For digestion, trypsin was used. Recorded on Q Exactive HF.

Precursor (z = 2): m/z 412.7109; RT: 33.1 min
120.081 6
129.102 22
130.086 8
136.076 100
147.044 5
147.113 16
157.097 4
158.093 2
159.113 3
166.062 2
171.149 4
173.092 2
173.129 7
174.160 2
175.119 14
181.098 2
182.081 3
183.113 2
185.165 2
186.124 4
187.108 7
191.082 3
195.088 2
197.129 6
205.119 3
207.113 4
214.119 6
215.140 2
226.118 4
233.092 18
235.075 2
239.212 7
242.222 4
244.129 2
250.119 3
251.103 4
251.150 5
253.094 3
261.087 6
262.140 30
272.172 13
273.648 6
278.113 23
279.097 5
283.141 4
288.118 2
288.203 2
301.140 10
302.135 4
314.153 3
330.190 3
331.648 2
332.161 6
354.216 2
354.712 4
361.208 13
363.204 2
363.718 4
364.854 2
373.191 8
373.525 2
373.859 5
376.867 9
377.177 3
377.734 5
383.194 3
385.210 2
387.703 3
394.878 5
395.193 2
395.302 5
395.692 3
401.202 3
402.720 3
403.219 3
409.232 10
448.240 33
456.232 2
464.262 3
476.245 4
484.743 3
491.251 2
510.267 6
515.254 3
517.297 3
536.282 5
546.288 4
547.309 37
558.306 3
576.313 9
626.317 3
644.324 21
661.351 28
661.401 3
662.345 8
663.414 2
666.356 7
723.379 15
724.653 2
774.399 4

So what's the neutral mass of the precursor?
823.407 Da; that is (m/z − 1.00728) times 2.

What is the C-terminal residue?
K, that is, lysine.

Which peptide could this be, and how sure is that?
YNVSVDK (prob. 0.99)

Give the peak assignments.
y1-H2O 129.102 | y1-NH3 130.086 | immonium Y 136.076 | y1 147.113 | internal VS-CO 159.113 | internal NV-CO 186.124 | internal VS 187.108 | internal NV 214.119 | y2-H2O 244.129 | a2 250.119 | b2-NH3 261.087 | y2 262.140 | b2 278.113 | internal SVD 302.135 | y3 361.208 | b3 377.177 | internal VSVD 401.202 | y4 448.240 | y5 547.309 | y6-NH3 644.324 | y6 661.351

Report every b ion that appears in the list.
b2 and b3.

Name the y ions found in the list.
y1, y2, y3, y4, y5 and y6.

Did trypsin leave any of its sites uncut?
No missed sites.

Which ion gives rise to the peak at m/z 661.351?
The peak at m/z 661.351 is y6: the last 6 residues (NVSVDK), charge 1+.